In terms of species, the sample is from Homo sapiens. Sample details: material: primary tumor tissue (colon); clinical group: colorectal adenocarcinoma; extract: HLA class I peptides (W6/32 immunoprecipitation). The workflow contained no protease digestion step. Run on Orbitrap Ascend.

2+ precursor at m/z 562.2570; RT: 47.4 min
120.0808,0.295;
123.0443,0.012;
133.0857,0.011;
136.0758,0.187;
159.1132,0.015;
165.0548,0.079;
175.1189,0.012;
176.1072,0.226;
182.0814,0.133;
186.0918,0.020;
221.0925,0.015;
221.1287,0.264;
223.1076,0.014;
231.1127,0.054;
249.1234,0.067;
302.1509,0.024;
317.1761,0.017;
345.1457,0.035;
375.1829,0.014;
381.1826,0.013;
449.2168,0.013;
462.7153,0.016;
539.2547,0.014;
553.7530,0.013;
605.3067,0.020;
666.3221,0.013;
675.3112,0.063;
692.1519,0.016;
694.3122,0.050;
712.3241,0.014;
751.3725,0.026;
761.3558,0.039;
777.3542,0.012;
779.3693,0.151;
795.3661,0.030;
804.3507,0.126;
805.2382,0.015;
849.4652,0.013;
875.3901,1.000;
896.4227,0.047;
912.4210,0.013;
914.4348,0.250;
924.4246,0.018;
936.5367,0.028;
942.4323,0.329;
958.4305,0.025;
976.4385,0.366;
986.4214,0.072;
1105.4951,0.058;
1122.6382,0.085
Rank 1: FTAERSSYY
Confidence: confident
Chemical formula: C51H70N12O17 | Precursor mass error: +1.1 ppm | Share of listed intensity explained: 79% | Cleavages seen: 7 of 8 | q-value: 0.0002 | From protein: Staphylococcal nuclease domain-containing protein 1 (SND1, Q7KZF4) | Position in protein: 632-640
What each peak is: {"y7": 875.3901, "y8": 976.4385, "b8": 942.4323, "imm. F": 120.0808, "a2": 221.1287, "a8": 914.4348, "imm. Y": 136.0758, "b7": 779.3693, "y1": 182.0814, "y6": 804.3507, "b2": 249.1234, "y5": 675.3112, "b2-H2O": 231.1127, "b7-H2O": 761.3558, "y2": 345.1457, "a7": 751.3725, "y8-H2O": 958.4305, "b3-H2O": 302.1509, "b5": 605.3067, "b8-H2O": 924.4246, "b8-H2O²⁺": 462.7153, "b7-H2O²⁺": 381.1826}